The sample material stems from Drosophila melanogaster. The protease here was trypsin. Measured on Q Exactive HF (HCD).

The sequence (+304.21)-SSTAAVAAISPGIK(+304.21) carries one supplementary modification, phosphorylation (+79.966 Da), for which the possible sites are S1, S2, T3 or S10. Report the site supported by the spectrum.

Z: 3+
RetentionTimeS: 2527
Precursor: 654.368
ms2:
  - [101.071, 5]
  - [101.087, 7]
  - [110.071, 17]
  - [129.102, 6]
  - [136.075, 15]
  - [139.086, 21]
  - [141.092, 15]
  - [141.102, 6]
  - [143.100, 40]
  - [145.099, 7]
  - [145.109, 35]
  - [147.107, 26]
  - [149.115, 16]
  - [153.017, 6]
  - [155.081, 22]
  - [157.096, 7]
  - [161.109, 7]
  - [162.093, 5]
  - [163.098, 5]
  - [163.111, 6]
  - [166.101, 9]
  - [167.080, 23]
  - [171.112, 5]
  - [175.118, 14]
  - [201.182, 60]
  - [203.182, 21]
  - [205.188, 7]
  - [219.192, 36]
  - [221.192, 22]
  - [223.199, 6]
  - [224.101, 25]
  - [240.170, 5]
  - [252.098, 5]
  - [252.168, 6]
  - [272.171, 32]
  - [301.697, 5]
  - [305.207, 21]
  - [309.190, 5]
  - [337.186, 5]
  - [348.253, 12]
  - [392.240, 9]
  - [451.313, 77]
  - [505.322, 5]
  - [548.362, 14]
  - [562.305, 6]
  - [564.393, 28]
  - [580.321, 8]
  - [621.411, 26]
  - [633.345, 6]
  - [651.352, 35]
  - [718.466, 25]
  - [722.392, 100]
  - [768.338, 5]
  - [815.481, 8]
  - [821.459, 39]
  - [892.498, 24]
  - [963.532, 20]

A fit to b4 at 651.352, b5 at 722.392 and b6 at 821.459 is obtained with S10 and not with T3. Judged by b4 at 651.352, b5 at 722.392 and b6 at 821.459, the fit is to S10 and not to S2. Localization to S10 is in line with b4 at 651.352, b5 at 722.392 and b6 at 821.459; localization to S1 is not. site: S10 | peptide: (+304.21)-SSTAAVAAIS(+79.97)PGIK(+304.21).

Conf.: near certain
Ion assignments: 451.313 y1, 564.393 y2, 621.411 y3, 718.466 y4, 392.240 b1, 580.321 b3, 651.352 b4, 722.392 b5, 821.459 b6, 892.498 b7, 963.532 b8, 562.305 b3-H2O, 633.345 b4-H2O, 305.207 intact tag